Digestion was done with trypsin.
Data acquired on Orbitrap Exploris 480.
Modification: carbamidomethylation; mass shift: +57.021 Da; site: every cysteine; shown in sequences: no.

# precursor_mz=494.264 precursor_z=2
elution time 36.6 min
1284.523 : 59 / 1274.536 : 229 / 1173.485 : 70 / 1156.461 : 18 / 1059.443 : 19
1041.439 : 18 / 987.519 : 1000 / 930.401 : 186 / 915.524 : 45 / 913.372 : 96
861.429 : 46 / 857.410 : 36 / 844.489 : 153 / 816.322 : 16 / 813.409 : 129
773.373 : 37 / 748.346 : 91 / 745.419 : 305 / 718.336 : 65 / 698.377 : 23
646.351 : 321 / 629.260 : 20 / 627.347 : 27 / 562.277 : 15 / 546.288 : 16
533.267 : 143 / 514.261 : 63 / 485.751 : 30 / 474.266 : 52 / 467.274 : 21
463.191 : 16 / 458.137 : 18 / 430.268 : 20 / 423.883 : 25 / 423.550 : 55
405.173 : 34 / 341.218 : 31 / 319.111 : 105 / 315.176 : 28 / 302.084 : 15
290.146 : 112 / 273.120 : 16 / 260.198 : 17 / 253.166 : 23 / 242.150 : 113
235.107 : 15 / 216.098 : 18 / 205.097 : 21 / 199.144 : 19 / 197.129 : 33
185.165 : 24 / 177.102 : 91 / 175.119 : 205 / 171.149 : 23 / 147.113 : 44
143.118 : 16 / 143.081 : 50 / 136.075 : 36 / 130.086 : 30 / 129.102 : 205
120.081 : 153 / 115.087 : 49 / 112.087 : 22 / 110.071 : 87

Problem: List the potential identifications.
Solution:
1. IREDLADR, probability 99%

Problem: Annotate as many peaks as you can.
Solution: imm. R-NH3 at 112.087, y1 at 175.119, b2-NH3 at 253.166, y2-NH3 at 273.120, y2 at 290.146, y4 at 474.266, precursor-NH3(2+) at 485.751, b4 at 514.261, b5 at 627.347, b6 at 698.377, y6 at 718.336, b7 at 813.409, y7-NH3 at 857.410, precursor at 987.519